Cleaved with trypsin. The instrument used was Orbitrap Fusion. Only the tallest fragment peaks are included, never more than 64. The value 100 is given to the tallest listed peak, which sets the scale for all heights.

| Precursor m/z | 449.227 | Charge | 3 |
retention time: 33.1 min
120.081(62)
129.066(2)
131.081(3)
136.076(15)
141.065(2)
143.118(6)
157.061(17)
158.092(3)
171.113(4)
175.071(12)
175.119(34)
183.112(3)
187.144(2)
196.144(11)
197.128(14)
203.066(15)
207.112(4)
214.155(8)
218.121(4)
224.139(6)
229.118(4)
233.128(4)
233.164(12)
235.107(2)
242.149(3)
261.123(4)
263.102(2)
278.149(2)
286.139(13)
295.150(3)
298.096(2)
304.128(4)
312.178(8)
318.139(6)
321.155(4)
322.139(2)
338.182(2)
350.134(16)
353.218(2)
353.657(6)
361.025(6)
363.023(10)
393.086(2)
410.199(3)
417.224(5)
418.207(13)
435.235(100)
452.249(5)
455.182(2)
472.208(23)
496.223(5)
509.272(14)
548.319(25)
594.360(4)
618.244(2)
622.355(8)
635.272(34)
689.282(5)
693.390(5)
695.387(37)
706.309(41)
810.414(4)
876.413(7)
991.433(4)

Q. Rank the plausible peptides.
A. QLLDGLAYC[Carbamidomethyl]HR (99%)

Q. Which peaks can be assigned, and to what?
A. [(175.119, "y1"), (312.178, "y2"), (472.208, "y3"), (635.272, "y4"), (318.139, "y4(2+)"), (706.309, "y5"), (353.657, "y5(2+)"), (410.199, "y6(2+)"), (876.413, "y7"), (991.433, "y8"), (496.223, "y8(2+)"), (242.149, "b2"), (158.092, "y1-NH3"), (295.150, "y2-NH3"), (455.182, "y3-NH3"), (618.244, "y4-NH3"), (689.282, "y5-NH3"), (224.139, "b2-H2O"), (452.249, "b4-H2O"), (509.272, "b5-H2O"), (622.355, "b6-H2O"), (693.390, "b7-H2O"), (214.155, "a2"), (286.139, "LDG internal"), (136.076, "immonium Y")]
Likely interfering peptide: SDFIPYR, 2+, precursor 449.23. Ions: b2 203.066, y2 338.182, b3 350.134, y3 435.235, y4 548.319, y5 695.387, y6 810.414